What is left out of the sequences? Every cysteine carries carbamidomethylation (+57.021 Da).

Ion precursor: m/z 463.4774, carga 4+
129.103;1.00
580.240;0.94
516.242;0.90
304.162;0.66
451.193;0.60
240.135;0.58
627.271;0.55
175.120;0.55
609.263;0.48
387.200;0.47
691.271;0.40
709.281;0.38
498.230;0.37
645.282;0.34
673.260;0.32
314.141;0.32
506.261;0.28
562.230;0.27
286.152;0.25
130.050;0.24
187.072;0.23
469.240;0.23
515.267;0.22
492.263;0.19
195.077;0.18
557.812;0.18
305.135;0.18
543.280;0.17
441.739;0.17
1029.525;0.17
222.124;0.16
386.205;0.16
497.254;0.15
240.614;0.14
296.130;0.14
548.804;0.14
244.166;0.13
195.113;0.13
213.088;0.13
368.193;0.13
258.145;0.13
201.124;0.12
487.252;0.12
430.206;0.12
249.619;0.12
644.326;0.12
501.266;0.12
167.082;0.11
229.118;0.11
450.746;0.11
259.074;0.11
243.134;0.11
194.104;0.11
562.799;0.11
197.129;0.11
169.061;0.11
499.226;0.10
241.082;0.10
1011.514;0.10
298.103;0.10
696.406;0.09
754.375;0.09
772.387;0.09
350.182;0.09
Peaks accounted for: 169.061 -> internal-EG-H2O, 175.120 -> y1, 187.072 -> internal-EG, 201.124 -> internal-VE-CO, 229.118 -> internal-VE, 240.135 -> b2-H2O, 243.134 -> internal-EL, 258.145 -> b2, 286.152 -> y2-H2O, 304.162 -> y2, 368.193 -> b3-H2O, 386.205 -> b3, 387.200 -> y3-CH4SO, 441.739 -> b8-H2O++, 450.746 -> b8++, 451.193 -> y3, 469.240 -> b4-H2O, 487.252 -> b4, 506.261 -> b9-H2O++, 515.267 -> b9++, 516.242 -> y4-CH4SO, 562.230 -> y4-H2O, 562.799 -> b10-H2O++, 580.240 -> y4, 645.282 -> y5-CH4SO, 691.271 -> y5-H2O, 696.406 -> b6-H2O, 709.281 -> y5, 1011.514 -> b9-H2O, 1029.525 -> b9
Suggested sequence: EKQTKVEGELEEM[Oxidation]ER
Reliability: very high
Modified residues: oxidation on M13 | Molecular formula: C75H127N21O31S | Calculated mass: 1849.8728 Da | Matched intensity: 57% | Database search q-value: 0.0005 | Order not fixed by the main ion series: E1-K2, K5-G8

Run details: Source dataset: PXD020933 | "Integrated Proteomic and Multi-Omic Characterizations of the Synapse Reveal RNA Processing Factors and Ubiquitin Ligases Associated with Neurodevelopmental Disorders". Species in the dataset: Homo sapiens and Mus musculus. Sample conditions: material: cortex; genotype: wild type; treatment: immunoprecipitation with anti-CUL3; time: adult; extract: immunoprecipitate. Digestion was done with trypsin. Run on Q Exactive, fragmented with HCD.